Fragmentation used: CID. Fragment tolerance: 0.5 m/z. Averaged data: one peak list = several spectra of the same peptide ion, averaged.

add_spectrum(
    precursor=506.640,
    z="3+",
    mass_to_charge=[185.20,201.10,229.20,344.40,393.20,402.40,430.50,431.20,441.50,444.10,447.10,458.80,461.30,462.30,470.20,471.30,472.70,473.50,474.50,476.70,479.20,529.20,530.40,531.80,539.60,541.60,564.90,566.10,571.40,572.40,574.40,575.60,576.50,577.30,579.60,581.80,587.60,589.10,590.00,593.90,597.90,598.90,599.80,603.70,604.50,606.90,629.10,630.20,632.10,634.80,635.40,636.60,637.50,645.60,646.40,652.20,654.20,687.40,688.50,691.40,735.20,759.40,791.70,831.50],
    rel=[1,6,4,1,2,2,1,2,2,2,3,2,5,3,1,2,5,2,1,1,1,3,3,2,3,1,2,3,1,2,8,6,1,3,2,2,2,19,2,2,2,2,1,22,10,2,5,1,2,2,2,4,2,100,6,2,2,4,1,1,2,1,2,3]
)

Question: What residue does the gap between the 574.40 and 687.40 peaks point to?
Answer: Peak-to-peak difference 113.00; matches leucine or isoleucine (L/I), residue mass 113.08.

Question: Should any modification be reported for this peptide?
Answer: No.

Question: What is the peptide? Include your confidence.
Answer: DILVRSFLLSNLK
Match probability: 99%
Other contenders: none

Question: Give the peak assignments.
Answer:
645.60,y11 2+
589.10,y10 2+
574.40,y5
201.10,a2
229.20,b2
687.40,y6
831.50,b7
688.50,y6 isotope

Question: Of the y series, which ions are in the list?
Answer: y5, y6, y10 and y11.

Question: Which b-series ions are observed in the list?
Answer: b2 and b7.